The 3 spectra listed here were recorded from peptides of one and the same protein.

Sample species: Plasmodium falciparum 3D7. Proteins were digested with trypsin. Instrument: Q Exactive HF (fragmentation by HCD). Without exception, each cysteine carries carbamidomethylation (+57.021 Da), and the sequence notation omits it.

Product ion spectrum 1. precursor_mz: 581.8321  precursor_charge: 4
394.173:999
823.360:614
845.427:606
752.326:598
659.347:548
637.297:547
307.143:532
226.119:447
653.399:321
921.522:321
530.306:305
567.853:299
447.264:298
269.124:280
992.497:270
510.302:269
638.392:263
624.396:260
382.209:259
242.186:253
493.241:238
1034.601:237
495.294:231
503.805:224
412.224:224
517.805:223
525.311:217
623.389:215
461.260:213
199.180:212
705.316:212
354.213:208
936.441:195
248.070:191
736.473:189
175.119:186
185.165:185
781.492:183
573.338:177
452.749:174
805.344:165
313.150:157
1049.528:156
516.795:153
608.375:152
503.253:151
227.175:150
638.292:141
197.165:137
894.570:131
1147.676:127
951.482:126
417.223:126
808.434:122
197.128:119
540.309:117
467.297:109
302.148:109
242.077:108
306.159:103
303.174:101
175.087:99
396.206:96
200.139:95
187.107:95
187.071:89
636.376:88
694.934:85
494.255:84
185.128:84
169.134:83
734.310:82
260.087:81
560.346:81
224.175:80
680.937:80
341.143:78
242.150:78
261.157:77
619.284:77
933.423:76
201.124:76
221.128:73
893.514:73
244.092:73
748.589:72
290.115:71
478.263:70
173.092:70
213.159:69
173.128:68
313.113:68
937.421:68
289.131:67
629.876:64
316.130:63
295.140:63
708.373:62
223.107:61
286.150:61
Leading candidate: KLPQSVKPGNIILIADGSVSCK (prob. 99%)
Peak annotations: 394.173 -> y3 | 823.360 -> y8 | 752.326 -> y7 | 637.297 -> y6 | 307.143 -> y2 | 653.399 -> b6 | 269.124 -> internal PGN | 638.392 -> b12++ | 382.209 -> internal PGNI | 242.186 -> b2 | 493.241 -> y4 | 495.294 -> internal PGNII | 525.311 -> b10++ | 936.441 -> y9 | 781.492 -> b7 | 573.338 -> b11-NH3++ | 805.344 -> y8-H2O | 313.150 -> internal PQS | 1049.528 -> y10 | 516.795 -> b10-NH3++ | 608.375 -> internal PGNIIL | 467.297 -> b4 | 242.077 -> internal DGS-H2O | 636.376 -> b6-NH3 | 694.934 -> b13++ | 734.310 -> y7-H2O | 260.087 -> internal DGS | 224.175 -> b2-H2O | 619.284 -> y6-H2O | 244.092 -> internal ADG | 290.115 -> y2-NH3 | 289.131 -> y2-H2O | 629.876 -> b12-NH3++ | 295.140 -> internal PQS-H2O

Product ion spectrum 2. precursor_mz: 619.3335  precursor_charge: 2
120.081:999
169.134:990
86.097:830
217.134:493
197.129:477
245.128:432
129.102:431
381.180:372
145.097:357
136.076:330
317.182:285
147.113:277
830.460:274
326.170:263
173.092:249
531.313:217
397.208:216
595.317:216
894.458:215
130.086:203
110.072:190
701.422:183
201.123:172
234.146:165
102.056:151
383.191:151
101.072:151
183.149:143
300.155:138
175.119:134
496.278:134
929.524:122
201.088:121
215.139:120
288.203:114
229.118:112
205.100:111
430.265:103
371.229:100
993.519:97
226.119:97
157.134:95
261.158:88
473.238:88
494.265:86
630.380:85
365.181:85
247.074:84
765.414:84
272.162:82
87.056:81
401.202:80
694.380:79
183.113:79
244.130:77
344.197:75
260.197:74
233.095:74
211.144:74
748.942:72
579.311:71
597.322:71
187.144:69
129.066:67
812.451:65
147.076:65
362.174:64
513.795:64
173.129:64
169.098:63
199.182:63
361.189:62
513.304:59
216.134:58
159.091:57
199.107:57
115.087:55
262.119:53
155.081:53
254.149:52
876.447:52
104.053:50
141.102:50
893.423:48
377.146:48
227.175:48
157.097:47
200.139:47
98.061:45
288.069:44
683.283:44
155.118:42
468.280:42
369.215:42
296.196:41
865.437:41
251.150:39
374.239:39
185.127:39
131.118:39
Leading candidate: FPVEAVTIM(+15.99)SK (prob. 90%)
Peak annotations: 120.081 -> F immonium | 86.097 -> L/I immonium | 217.134 -> a2 | 245.128 -> b2 | 129.102 -> y1-H2O | 381.180 -> y3 | 317.182 -> y3-CH4SO | 147.113 -> y1 | 830.460 -> y8-CH4SO | 326.170 -> internal PVE | 531.313 -> y5-CH4SO | 397.208 -> internal PVEA | 595.317 -> y5 | 894.458 -> y8 | 130.086 -> y1-NH3 | 701.422 -> y7-CH4SO | 234.146 -> y2 | 102.056 -> E immonium | 300.155 -> internal VEA | 496.278 -> internal PVEAV | 929.524 -> y9-CH4SO | 430.265 -> y4-CH4SO | 993.519 -> y9 | 473.238 -> b4 | 494.265 -> y4 | 630.380 -> y6-CH4SO | 765.414 -> y7 | 272.162 -> internal AVT | 401.202 -> internal EAVT | 694.380 -> y6 | 344.197 -> b3 | 597.322 -> internal PVEAVT | 362.174 -> internal TIM(+15.99) | 216.134 -> y2-H2O | 254.149 -> internal AVT-H2O | 876.447 -> y8-H2O | 104.053 -> M immonium

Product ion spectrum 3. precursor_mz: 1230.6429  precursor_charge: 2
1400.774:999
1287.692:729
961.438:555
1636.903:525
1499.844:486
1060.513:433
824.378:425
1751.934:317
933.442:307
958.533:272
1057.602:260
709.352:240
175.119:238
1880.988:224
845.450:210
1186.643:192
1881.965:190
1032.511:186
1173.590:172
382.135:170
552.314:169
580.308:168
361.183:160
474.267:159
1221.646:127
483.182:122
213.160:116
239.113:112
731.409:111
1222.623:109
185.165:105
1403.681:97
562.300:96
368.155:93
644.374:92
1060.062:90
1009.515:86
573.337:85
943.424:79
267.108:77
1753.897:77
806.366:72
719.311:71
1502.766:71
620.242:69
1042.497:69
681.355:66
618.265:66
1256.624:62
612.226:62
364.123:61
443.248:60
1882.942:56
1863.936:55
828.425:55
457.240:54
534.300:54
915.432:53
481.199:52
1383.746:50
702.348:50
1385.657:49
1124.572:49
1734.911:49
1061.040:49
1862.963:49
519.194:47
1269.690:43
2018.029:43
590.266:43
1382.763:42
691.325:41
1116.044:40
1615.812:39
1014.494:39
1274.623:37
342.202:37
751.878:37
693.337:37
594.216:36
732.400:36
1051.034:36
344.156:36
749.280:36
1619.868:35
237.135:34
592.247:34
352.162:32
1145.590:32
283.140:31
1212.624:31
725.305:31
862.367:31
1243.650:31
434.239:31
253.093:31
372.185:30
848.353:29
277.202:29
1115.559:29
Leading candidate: VLETHEDHVITEVLNSAVIGER (prob. 99%)
Peak annotations: 1400.774 -> y13 | 1287.692 -> y12 | 961.438 -> b8 | 1636.903 -> y15 | 1499.844 -> y14 | 1060.513 -> b9 | 824.378 -> b7 | 1751.934 -> y16 | 933.442 -> a8 | 958.533 -> y9 | 1057.602 -> y10 | 709.352 -> b6 | 175.119 -> y1 | 1880.988 -> y17 | 845.450 -> y8 | 1186.643 -> y11 | 1032.511 -> a9 | 1173.590 -> b10 | 382.135 -> internal HED | 552.314 -> a5 | 580.308 -> b5 | 361.183 -> y3 | 474.267 -> y4 | 1221.646 -> p-H2O++ | 483.182 -> internal THED | 213.160 -> b2 | 239.113 -> internal TH | 731.409 -> y7 | 185.165 -> a2 | 1403.681 -> b12 | 562.300 -> b5-H2O | 368.155 -> internal ETH | 644.374 -> y6 | 1009.515 -> y18++ | 573.337 -> y5 | 943.424 -> b8-H2O | 267.108 -> internal HE | 806.366 -> b7-H2O | 1042.497 -> b9-H2O | 681.355 -> a6 | 1256.624 -> b11-H2O | 364.123 -> internal HED-H2O | 443.248 -> b4 | 1863.936 -> y17-NH3 | 828.425 -> y8-NH3 | 457.240 -> y4-NH3 | 1383.746 -> y13-NH3 | 702.348 -> b12++ | 1124.572 -> y20++ | 1734.911 -> y16-NH3 | 1862.963 -> y17-H2O | 519.194 -> internal HEDH | 1269.690 -> y12-H2O | 2018.029 -> y18 | 1382.763 -> y13-H2O | 1116.044 -> y20-NH3++ | 342.202 -> b3 | 751.878 -> b13++ | 693.337 -> b12-H2O++ | 1051.034 -> y19-H2O++ | 344.156 -> y3-NH3 | 1619.868 -> y15-NH3 | 237.135 -> internal HV | 352.162 -> internal DHV | 1145.590 -> a10 | 253.093 -> internal DH | 1115.559 -> y20-H2O++

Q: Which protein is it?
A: Pyruvate kinase (PF3D7_0626800, C6KTA4).

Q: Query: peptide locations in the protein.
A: KLPQSVKPGNIILIADGSVSCK (147-168), VLETHEDHVITEVLNSAVIGER (169-190), FPVEAVTIMSK (355-365).

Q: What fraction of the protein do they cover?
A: Coverage: 55 of 511 residues, 11%.